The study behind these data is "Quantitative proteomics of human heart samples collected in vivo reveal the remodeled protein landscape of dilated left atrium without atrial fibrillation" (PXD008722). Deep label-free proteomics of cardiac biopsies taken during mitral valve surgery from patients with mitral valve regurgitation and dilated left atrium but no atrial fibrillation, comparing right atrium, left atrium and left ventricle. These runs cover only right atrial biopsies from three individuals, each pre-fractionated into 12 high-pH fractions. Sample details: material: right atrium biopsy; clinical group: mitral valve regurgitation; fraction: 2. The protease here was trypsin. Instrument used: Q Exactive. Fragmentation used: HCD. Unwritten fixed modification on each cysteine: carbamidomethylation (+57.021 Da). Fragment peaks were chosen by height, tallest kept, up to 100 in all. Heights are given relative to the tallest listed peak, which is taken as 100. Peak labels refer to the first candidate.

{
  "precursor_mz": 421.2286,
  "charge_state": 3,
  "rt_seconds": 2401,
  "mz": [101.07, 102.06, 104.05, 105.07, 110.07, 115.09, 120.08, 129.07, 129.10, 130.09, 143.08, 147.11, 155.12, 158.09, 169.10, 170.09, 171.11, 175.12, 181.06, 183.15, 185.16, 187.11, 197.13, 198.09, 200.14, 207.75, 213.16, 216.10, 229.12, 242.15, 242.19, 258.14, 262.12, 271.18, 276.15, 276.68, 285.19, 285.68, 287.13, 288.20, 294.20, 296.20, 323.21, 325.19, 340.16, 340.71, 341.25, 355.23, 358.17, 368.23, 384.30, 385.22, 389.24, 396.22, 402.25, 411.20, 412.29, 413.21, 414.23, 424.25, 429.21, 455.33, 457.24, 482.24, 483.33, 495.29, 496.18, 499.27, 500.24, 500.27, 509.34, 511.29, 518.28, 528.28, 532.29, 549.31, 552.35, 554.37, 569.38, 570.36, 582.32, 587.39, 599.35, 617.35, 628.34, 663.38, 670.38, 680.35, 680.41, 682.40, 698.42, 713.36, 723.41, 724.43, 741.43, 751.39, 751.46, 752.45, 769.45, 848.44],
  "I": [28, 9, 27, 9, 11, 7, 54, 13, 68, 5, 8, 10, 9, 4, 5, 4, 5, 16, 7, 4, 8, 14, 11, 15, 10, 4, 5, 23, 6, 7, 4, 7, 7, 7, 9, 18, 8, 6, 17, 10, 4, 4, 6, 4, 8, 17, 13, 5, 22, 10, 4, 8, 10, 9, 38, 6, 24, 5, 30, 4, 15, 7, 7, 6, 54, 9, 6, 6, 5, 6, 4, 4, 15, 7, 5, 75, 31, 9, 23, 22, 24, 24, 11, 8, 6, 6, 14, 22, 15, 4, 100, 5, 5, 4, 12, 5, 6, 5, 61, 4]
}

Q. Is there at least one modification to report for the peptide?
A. No, nothing to report.

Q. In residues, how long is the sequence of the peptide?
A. A total of 11 residues.

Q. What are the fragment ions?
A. y4 549.31, imm F 120.08, y3 402.25, b4 414.23, imm M 104.05, b6 582.32, y5 680.35, y1 175.12, a2 187.11, KAPA internal 368.23, y2 288.20, b4-H2O 396.22, y3-NH3 385.22, y2-NH3 271.18, y4-NH3 532.29, b7 713.36, y6 751.39, b5 511.29, b3-H2O 325.19, y1-NH3 158.09, y7 848.44

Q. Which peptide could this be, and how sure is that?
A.
  DVKAPAMFNIR (99%)

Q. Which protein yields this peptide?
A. Small ribosomal subunit protein eS1 (RPS3A, P61247), residues 32 to 42.

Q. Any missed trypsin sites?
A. 1: after K3.

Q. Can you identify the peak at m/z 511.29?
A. At m/z 511.29 the ion is b5, which denotes the first 5 residues (DVKAP), charge 1+.